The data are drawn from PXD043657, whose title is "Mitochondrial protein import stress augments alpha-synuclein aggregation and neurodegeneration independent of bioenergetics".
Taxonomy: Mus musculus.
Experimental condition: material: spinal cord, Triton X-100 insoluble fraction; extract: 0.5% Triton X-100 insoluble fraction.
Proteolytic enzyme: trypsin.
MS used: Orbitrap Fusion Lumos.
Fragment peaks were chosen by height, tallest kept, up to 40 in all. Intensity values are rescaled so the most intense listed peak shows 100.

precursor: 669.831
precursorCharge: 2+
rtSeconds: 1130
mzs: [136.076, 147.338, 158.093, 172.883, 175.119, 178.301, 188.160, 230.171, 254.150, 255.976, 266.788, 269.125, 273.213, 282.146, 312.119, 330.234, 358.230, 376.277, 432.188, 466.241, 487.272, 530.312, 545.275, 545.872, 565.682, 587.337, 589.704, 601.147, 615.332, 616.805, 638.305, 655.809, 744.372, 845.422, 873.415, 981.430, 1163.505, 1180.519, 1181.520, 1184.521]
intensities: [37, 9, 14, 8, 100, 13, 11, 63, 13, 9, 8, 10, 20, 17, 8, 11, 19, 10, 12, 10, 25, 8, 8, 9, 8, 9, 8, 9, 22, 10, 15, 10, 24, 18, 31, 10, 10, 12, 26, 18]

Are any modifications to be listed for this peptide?
Yes. Reportable: a TMT 6/10/11-plex tag on the N-terminus.

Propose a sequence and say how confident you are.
{"(tmt)-QEQEEYQR": "firm"}

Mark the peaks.
136.08 imm. Y; 158.09 y1-NH3; 175.12 y1; 230.17 cleaved tag; 330.23 a1; 358.23 b1; 466.24 y3; 487.27 b2; 587.34 a3; 615.33 b3; 744.37 b4; 845.42 a5; 873.42 b5; 981.43 y7

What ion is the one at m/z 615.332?
It is b3 at m/z 615.332: the first 3 residues (QEQ), charge 1+.

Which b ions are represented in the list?
b1, b2, b3, b4 and b5.